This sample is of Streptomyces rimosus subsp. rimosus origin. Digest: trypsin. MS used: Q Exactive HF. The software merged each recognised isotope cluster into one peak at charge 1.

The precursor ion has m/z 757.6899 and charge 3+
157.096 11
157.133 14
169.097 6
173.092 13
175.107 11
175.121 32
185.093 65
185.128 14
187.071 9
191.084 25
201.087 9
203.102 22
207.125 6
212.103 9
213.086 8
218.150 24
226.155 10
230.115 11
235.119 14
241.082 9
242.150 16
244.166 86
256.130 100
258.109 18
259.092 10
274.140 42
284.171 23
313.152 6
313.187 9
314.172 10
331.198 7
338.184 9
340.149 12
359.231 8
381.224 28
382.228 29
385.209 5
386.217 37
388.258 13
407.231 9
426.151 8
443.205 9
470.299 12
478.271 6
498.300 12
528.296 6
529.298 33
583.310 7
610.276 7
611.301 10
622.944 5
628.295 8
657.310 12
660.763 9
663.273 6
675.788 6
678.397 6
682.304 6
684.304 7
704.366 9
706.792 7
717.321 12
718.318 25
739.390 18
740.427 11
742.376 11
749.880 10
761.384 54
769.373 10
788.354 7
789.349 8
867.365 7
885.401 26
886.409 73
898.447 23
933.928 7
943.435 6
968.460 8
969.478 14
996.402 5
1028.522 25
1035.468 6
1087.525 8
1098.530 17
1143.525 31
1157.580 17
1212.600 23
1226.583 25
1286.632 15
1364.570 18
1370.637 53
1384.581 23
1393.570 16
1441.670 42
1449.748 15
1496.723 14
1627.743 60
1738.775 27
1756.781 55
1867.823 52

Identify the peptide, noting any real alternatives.
TTALQEGEAGSGAEAHGPEAYPK 99%

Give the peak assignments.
[(256.130, "b3-H2O"), (244.166, "y2"), (185.093, "b2-H2O"), (1627.743, "y17"), (1756.781, "y18"), (761.384, "y7"), (1370.637, "y14"), (1867.823, "y19-NH3"), (274.140, "b3"), (1441.670, "y15"), (1738.775, "y18-H2O"), (1226.583, "y12"), (898.447, "y8"), (203.102, "b2"), (258.109, "QE internal"), (1098.530, "y10"), (242.150, "LQ internal"), (157.133, "AL-CO internal"), (969.478, "y9"), (185.128, "AL internal"), (173.092, "TA internal"), (657.310, "y13++"), (230.115, "QE-CO internal"), (175.107, "a2"), (226.155, "y2-H2O"), (407.231, "y3"), (704.366, "y6"), (313.187, "ALQ internal"), (201.087, "EA internal"), (187.071, "EG internal"), (933.928, "y19-H2O++"), (478.271, "y4")]

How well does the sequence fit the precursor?
From the calculated m/z, 757.6890, an error of +1.2 ppm follows.

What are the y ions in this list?
y2, y3, y4, y6, y7, y8, y9, y10, y12, y13, y14, y15, y17 and y18.

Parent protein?
Demethylspheroidene O-methyltransferase (crtF1, A0ABY3YU44), residues 118 to 140.